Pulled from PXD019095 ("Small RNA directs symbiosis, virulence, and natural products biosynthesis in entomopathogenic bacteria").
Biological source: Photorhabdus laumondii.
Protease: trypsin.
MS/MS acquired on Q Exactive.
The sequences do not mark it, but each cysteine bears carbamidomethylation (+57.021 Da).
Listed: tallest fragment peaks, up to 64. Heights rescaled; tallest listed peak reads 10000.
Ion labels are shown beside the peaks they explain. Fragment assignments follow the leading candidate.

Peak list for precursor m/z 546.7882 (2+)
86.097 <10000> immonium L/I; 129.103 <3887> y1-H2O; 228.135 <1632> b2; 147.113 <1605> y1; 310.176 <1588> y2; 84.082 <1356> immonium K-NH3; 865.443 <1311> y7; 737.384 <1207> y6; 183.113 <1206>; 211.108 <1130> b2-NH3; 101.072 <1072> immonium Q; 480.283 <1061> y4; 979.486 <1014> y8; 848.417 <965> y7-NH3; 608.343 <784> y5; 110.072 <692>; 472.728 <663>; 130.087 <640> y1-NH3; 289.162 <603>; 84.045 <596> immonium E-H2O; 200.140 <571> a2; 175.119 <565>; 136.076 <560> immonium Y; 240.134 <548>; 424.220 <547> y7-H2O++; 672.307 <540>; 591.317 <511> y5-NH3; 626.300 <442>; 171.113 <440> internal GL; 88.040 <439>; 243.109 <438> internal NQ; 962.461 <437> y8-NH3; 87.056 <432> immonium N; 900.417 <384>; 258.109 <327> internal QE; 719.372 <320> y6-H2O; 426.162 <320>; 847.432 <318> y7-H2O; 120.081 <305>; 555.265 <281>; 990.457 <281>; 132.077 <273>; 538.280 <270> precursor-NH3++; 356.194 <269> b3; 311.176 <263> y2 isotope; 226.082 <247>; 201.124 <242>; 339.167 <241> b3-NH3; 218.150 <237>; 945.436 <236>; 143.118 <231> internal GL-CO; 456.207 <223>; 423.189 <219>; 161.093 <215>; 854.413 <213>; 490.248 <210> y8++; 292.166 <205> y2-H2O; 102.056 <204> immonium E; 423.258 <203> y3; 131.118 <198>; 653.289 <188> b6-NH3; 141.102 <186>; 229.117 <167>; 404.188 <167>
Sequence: LNQEQGLYK
Est. probability: 99%
Modified residues: none
Molecular formula: C48H77N13O16
Theoretical neutral mass: 1091.5611 Da
Matched intensity: 79%
Backbone bonds with an ion: 8 of 8
Source protein: Killer protein of pyocin s3 (GPY51_13220, A0A6L9JLV3)
Protein positions: 545-553
Precursor neutral mass: 1091.562 Da